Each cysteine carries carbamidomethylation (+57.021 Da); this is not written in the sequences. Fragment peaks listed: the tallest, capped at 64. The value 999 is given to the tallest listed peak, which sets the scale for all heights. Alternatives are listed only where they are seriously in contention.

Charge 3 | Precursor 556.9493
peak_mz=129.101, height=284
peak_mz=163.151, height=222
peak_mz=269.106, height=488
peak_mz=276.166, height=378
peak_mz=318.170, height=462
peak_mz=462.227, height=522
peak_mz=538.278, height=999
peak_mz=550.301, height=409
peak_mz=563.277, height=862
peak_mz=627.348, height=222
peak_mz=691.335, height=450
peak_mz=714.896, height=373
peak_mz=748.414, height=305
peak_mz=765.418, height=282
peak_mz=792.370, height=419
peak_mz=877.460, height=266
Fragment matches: 276.166 = y2; 462.227 = y4; 563.277 = y5; 691.335 = y6; 269.106 = b2; 538.278 = b5; 318.170 = b6^2; 748.414 = b7; 877.460 = b8
Peptide: MHIGVPLETQTGETR (prob. 0.99)
Modified residues: none
Precursor mass error: -2.4 ppm
Share of listed intensity explained: 68%
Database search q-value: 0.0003
Neutral mass: 1667.826 Da
Residues the ladder does not order: M1-H2, I3-V5, G12-E13, T14-R15

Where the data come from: Digested with trypsin. The spectra come from Orbitrap Exploris 480, and fragmentation was by HCD.